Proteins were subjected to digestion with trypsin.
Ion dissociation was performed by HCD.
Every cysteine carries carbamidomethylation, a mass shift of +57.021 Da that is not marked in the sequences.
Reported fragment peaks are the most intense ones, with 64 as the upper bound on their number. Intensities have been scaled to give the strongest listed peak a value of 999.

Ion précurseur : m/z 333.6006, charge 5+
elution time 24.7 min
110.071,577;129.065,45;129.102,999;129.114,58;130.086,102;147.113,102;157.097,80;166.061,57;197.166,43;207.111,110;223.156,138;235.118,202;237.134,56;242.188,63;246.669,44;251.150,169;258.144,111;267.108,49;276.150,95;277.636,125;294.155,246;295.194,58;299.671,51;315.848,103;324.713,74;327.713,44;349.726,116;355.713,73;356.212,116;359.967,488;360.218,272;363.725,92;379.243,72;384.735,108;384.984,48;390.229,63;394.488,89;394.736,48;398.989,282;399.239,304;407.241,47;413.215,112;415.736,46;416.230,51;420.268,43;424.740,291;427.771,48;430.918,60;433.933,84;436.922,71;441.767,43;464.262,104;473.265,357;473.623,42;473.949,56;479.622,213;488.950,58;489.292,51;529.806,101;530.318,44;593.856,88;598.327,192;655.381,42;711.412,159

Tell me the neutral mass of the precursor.
M = (m/z − 1.00728) × 5 = 1662.967 Da.

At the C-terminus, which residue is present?
K (lysine).

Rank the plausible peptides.
AGVHIKLPHLGKHEK (confident)

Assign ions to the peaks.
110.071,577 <immonium H>;129.065,45 <b2>;129.102,999 <y1-H2O>;129.114,58 <unknown>;130.086,102 <y1-NH3>;147.113,102 <y1>;157.097,80 <unknown>;166.061,57 <unknown>;197.166,43 <unknown>;207.111,110 <y3++>;223.156,138 <unknown>;235.118,202 <unknown>;237.134,56 <unknown>;242.188,63 <unknown>;246.669,44 <unknown>;251.150,169 <unknown>;258.144,111 <y2-H2O>;267.108,49 <unknown>;276.150,95 <y2>;277.636,125 <unknown>;294.155,246 <int(GVH)>;295.194,58 <unknown>;299.671,51 <y5++>;315.848,103 <y8+++>;324.713,74 <unknown>;327.713,44 <unknown>;349.726,116 <unknown>;355.713,73 <unknown>;356.212,116 <y6++>;359.967,488 <unknown>;360.218,272 <unknown>;363.725,92 <unknown>;379.243,72 <int(HIK)>;384.735,108 <unknown>;384.984,48 <unknown>;390.229,63 <unknown>;394.488,89 <unknown>;394.736,48 <unknown>;398.989,282 <unknown>;399.239,304 <unknown>;407.241,47 <int(GVHI)>;413.215,112 <y3>;415.736,46 <y7-H2O++>;416.230,51 <y7-NH3++>;420.268,43 <unknown>;424.740,291 <y7++>;427.771,48 <unknown>;430.918,60 <unknown>;433.933,84 <y11+++>;436.922,71 <unknown>;441.767,43 <unknown>;464.262,104 <y8-H2O++>;473.265,357 <y8++>;473.623,42 <unknown>;473.949,56 <unknown>;479.622,213 <y12+++>;488.950,58 <unknown>;489.292,51 <unknown>;529.806,101 <y9++>;530.318,44 <unknown>;593.856,88 <y10++>;598.327,192 <y5>;655.381,42 <unknown>;711.412,159 <y6>

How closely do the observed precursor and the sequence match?
The calculated m/z comes out at 333.6009, for an error of -0.9 ppm.

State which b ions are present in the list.
b2.

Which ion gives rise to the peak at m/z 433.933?
m/z 433.933 is y11+++: the last 11 residues (IKLPHLGKHEK), charge 3+.

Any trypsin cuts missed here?
2, after K6 and K12.